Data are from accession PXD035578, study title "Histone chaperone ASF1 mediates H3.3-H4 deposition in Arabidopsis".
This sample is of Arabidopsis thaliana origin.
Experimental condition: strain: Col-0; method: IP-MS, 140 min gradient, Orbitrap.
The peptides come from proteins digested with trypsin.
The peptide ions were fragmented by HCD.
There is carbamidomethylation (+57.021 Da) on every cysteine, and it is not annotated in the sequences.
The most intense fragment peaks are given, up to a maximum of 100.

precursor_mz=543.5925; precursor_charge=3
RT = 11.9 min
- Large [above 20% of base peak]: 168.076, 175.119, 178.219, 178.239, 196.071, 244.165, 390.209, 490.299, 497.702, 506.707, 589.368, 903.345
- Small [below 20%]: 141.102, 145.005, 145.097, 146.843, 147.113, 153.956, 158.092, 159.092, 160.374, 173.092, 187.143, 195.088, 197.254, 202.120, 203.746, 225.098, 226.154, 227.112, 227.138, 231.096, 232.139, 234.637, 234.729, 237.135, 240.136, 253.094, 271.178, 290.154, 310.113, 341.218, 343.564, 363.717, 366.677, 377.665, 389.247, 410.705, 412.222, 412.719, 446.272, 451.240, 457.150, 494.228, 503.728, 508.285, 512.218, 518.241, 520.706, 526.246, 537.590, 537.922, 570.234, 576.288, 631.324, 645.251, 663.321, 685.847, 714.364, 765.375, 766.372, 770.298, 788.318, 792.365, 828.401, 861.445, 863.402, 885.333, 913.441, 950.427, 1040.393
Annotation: 175.119 y1 | 389.247 y3 | 490.299 y4 | 589.368 y5 | 363.717 y6^2 | 685.847 y12^2 | 788.318 b7 | 903.345 b8 | 520.706 b9^2 | 570.234 b10^2 | 158.092 y1-NH3 | 271.178 y2-NH3 | 412.222 y7-H2O^2 | 412.719 y7-NH3^2 | 885.333 b8-H2O | 231.096 a2 | 537.590 parent-H2O^3 | 537.922 parent-NH3^3
Putative peptide: EESRGNDDHVTTIR
Posterior probability: 99%
Formula: C64H105N23O27 | Error: +0.4 ppm | Explained intensity: 33% | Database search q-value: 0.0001 | Precursor neutral mass: 1627.756 Da